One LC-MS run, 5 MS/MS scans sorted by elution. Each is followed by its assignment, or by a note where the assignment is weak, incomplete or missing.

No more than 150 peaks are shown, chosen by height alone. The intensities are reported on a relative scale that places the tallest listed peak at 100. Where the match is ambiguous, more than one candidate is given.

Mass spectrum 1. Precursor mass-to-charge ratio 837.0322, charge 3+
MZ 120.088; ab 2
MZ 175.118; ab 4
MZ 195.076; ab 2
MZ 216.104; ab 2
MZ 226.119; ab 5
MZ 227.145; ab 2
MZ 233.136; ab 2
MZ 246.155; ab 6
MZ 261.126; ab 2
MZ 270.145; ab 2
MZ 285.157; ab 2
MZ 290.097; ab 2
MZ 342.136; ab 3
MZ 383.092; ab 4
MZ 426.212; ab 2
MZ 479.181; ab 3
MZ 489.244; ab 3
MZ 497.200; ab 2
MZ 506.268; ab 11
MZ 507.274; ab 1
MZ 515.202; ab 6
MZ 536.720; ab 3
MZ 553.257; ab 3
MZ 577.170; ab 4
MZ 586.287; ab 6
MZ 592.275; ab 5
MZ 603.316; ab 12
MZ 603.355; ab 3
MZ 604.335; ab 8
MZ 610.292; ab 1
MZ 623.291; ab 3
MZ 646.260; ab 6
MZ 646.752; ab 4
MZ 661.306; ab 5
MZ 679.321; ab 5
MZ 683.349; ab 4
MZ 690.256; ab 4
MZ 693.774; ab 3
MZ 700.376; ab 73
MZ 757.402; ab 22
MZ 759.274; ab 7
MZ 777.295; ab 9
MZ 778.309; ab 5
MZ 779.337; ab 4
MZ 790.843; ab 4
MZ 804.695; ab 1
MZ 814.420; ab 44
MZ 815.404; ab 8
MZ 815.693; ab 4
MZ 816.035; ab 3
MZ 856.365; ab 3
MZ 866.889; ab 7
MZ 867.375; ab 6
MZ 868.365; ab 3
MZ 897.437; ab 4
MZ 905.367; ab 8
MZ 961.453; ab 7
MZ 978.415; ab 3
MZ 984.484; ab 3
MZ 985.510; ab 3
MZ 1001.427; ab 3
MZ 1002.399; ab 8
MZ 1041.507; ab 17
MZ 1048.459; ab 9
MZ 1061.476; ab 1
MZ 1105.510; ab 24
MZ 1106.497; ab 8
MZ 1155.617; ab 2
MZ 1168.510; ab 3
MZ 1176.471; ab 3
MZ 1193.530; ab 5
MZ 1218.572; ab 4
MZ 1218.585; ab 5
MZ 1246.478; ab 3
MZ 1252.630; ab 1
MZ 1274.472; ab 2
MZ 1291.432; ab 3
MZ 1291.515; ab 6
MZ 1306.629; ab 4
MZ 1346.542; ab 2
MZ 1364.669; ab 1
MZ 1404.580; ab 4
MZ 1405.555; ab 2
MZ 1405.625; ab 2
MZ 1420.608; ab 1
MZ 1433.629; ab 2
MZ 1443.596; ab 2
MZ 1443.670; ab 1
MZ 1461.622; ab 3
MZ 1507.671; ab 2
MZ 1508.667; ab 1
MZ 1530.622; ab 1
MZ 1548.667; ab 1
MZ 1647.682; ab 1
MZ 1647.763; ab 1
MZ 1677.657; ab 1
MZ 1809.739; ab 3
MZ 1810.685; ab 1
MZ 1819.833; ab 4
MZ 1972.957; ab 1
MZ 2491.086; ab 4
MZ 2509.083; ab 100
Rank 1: S[Phospho]QSGHLSPQSSDLGSM[Oxidation]GGPPPYAR (prob. 65%); SQS[Phospho]GHLSPQSSDLGSM[Oxidation]GGPPPYAR (prob. 35%)
Same sequence; the site is what is uncertain.
Neutral mass: 2508.075 Da
Annotated peaks under the best match: y1 at 175.118, int(PQ) at 226.119, y2 at 246.155, int(SSD) at 290.097, b4-H3PO4 at 342.136, b3 at 383.092, y4-NH3 at 489.244, y4 at 506.268, y4 13C at 507.274, y11++ at 553.257, b5 at 577.170, y5-NH3 at 586.287, b6-H3PO4 at 592.275, y5 at 603.316, b12++ at 646.260, b7-H3PO4 at 679.321, y6-NH3 at 683.349, b6 at 690.256, b13-H2O++ at 693.774, y6 at 700.376, y7 at 757.402, b7-H2O at 759.274, b7 at 777.295, y8 at 814.420, precursor-CH4SO+++ at 815.693, precursor-CH4SO+++ 13C at 816.035, b18-H3PO4++ at 856.365, y17++ at 866.889, b18++ at 905.367, y9 at 961.453, y10-CH4SO at 984.484, b9 at 1002.399, y11-CH4SO at 1041.507, y11 at 1105.510, b11 at 1176.471, b12-H3PO4 at 1193.530, y12 at 1218.585, b12-NH3 at 1274.472, b12 at 1291.515, b13 at 1404.580, b14-H2O at 1443.596, b14 at 1461.622, y15 at 1507.671, y15 13C at 1508.667, b15-H2O at 1530.622, b16-H2O at 1677.657, b18 at 1809.739, y18 at 1819.833, precursor at 2509.083

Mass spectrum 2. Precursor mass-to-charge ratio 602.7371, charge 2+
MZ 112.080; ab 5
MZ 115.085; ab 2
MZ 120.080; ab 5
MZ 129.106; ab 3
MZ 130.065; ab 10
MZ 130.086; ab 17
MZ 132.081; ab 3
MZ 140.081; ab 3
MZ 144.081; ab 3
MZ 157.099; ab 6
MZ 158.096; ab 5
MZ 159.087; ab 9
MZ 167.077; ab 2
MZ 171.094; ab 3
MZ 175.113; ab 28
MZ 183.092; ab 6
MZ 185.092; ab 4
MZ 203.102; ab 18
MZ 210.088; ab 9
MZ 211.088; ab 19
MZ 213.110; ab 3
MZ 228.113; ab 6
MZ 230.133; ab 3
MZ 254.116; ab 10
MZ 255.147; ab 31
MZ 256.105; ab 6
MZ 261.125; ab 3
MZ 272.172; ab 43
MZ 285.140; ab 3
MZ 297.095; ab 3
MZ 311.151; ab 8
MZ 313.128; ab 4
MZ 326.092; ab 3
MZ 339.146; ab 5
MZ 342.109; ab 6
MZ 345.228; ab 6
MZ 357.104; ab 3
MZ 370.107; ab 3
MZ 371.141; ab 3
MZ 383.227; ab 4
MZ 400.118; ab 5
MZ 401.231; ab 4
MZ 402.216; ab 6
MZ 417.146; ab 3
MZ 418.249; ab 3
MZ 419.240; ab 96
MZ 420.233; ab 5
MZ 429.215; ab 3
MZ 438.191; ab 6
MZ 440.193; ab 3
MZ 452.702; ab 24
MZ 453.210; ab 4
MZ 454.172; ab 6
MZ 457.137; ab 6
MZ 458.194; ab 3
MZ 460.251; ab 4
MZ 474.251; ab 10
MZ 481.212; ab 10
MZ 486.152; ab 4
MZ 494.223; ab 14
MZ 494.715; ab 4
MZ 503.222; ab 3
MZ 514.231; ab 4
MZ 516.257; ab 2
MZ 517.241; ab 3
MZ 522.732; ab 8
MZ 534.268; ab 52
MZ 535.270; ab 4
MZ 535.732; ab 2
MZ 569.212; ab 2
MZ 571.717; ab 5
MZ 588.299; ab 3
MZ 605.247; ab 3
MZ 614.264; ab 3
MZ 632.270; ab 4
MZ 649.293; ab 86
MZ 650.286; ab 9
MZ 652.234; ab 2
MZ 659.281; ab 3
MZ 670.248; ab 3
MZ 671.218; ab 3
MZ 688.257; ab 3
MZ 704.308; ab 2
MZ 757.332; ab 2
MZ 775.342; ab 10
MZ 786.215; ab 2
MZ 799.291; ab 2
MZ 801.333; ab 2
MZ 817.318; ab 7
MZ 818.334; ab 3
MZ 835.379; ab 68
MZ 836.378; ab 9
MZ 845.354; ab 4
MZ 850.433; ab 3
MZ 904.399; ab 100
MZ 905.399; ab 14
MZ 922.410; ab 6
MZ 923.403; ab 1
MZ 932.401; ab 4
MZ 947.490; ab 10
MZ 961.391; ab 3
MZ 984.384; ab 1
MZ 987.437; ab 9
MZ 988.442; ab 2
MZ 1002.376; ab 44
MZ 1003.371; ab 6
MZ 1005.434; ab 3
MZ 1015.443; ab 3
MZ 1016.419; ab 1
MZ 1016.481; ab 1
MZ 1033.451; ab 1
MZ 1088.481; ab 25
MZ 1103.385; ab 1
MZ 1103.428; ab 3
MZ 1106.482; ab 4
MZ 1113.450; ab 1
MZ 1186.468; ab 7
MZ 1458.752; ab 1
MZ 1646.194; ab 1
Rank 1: TTS[Phospho]WDDFPR (prob. 99%)
PTMs: phosphorylation on S3
Cleavages seen: 7 of 8
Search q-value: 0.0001
Neutral mass: 1203.460 Da
Annotated peaks: imm. F at 120.080, b2-H2O at 185.092, b2 at 203.102, y2-NH3 at 255.147, y2 at 272.172, a3 at 342.109, b3 at 370.107, y3-H2O at 401.231, y3-NH3 at 402.216, y3 at 419.240, y7-H3PO4++ at 452.702, b4-H3PO4 at 458.194, y8-H3PO4++ at 503.222, y4-H2O at 516.257, y4-NH3 at 517.241, y4 at 534.268, y4 13C at 535.270, y5-NH3 at 632.270, y5 at 649.293, b5 at 671.218, b6-H3PO4 at 688.257, y6-NH3 at 818.334, y6 at 835.379, y6 13C at 836.378, y7-H3PO4 at 904.399, y7-H3PO4 13C at 905.399, y7 at 1002.376, y7 13C at 1003.371, y8-H3PO4 at 1005.434, y8 at 1103.428

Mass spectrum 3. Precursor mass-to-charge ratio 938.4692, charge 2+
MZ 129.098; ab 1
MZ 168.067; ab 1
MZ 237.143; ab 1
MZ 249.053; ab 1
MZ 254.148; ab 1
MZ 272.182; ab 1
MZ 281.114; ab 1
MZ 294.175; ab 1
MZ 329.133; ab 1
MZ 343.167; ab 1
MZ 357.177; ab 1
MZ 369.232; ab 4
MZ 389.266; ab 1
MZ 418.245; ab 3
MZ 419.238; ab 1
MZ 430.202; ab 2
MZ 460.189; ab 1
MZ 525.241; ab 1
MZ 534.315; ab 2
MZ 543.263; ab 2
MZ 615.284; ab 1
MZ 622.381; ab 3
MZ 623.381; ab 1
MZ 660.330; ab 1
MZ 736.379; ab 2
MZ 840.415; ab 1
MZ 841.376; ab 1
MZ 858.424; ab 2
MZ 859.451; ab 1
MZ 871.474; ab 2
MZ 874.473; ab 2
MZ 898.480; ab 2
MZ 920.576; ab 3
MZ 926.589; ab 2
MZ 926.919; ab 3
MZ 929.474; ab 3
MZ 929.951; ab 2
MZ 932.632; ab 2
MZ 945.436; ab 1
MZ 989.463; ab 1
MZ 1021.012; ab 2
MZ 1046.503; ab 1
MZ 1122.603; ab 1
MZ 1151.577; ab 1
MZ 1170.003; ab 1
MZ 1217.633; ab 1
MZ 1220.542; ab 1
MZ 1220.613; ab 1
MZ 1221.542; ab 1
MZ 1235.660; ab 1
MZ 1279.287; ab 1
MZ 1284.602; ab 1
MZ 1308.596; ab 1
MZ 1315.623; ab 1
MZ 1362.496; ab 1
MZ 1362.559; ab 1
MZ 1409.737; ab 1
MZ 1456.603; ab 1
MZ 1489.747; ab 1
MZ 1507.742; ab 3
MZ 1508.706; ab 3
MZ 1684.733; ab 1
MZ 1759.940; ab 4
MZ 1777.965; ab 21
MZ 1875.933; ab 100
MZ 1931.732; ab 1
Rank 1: SLNDIISSGLSS[Phospho]PRPPR (prob. 55%); SLNDIISSGLS[Phospho]SPRPPR (prob. 10%); SINDIISSGLS[Phospho]SPRPPR (prob. 10%); SLNDIIS[Phospho]SGLSSPRPPR (prob. 5%)
Neutral mass: 1874.924 Da
Annotated peaks under the best match: y3 at 369.232, b4 at 430.202, y5 at 622.381, y5 13C at 623.381, y7-H2O at 858.424, precursor-H2O++ at 929.474, y11 at 1220.613, b14-H2O at 1489.747, b14 at 1507.742

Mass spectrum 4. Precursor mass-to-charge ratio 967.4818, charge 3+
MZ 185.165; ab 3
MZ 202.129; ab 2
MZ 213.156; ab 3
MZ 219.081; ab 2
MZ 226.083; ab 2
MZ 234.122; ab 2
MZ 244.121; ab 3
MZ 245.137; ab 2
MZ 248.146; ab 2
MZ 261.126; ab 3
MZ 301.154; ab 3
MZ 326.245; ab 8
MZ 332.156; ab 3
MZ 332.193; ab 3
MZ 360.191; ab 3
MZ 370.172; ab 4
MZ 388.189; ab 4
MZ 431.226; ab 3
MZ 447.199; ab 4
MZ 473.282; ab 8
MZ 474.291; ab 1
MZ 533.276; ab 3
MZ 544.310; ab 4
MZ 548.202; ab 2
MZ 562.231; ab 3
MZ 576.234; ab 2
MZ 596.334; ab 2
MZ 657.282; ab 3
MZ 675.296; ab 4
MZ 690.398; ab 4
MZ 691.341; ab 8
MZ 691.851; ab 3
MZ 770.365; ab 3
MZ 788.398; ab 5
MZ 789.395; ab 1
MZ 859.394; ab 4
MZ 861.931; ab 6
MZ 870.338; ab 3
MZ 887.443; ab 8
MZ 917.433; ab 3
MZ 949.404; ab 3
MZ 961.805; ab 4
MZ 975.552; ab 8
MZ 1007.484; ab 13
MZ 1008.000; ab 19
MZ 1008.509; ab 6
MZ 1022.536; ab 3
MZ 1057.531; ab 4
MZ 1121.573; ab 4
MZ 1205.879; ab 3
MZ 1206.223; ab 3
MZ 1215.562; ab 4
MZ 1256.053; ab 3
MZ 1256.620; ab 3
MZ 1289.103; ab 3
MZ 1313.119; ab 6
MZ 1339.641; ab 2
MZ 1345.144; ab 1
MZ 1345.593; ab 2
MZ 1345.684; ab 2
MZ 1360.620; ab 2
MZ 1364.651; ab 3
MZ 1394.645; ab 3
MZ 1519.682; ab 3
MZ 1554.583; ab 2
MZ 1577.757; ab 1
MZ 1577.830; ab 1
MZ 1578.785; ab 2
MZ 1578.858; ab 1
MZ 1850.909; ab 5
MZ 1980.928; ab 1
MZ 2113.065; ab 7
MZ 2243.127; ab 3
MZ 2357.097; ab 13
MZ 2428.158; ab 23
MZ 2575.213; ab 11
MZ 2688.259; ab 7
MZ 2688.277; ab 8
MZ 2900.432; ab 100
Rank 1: IVLM[Oxidation]ADEVYQQNVYQDERPFISAR (prob. 90%)
PTMs: oxidation on M4
Cleavages seen: 11 of 23
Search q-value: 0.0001
Neutral mass: 2899.424 Da
Annotated peaks: a2 at 185.165, b2 at 213.156, b3 at 326.245, b4 at 473.282, b5 at 544.310, y6 at 690.398, y11++ at 691.341, b7-H2O at 770.365, b7 at 788.398, b7 13C at 789.395, y14++ at 861.931, b8 at 887.443, y15-NH3++ at 917.433, precursor-NH3+++ at 961.805, y8 at 975.552, y16++ at 1007.484, y11-NH3 at 1364.651, y13-NH3 at 1577.757, y15 at 1850.909, y17 at 2113.065, y19 at 2357.097, y20 at 2428.158, y21 at 2575.213, y22 at 2688.277, precursor at 2900.432

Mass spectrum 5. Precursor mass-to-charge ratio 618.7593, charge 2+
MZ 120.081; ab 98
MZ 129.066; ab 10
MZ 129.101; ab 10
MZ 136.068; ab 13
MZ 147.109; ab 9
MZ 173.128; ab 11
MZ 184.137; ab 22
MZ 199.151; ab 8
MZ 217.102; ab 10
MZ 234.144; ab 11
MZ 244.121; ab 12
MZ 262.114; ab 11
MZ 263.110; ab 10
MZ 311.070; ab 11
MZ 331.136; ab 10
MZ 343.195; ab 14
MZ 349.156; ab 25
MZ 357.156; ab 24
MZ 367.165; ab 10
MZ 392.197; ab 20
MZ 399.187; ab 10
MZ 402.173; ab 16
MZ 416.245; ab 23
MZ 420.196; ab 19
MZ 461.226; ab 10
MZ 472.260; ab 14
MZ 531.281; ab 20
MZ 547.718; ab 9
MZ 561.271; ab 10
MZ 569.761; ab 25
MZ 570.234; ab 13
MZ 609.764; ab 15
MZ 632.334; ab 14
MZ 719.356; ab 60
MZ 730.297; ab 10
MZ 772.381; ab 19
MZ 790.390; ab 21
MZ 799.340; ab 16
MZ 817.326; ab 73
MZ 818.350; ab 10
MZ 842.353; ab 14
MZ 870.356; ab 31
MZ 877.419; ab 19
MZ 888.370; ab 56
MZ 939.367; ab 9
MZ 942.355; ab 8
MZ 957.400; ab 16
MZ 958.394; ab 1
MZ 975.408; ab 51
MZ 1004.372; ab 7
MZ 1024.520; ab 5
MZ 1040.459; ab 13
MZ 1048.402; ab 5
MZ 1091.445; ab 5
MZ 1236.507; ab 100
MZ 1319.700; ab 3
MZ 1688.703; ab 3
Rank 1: GGFSASTDS[Phospho]LSK (prob. 85%); GGFSASTDSLS[Phospho]K (prob. 10%)
Same sequence; the site is what is uncertain.
PTMs: phosphorylation on S9
Cleavages seen: 5 of 11
Neutral mass: 1235.504 Da
Annotated peaks under the best match: imm. F at 120.081, y1-H2O at 129.101, y2 at 234.144, b3 at 262.114, b4-H2O at 331.136, b4 at 349.156, b5-H2O at 402.173, y4-H3PO4 at 416.245, y5-H3PO4 at 531.281, precursor-H3PO4++ at 569.761, precursor-H2O++ at 609.764, y6-H3PO4 at 632.334, y7-H3PO4 at 719.356, y6 at 730.297, y8-H3PO4 at 790.390, y7 at 817.326, y8-H2O at 870.356, y9-H3PO4 at 877.419, y8 at 888.370, y9-H2O at 957.400, y9 at 975.408, precursor at 1236.507

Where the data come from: Sample details: organism: Physcomitrella patens. Digestion: trypsin. Spectra from TripleTOF 5600.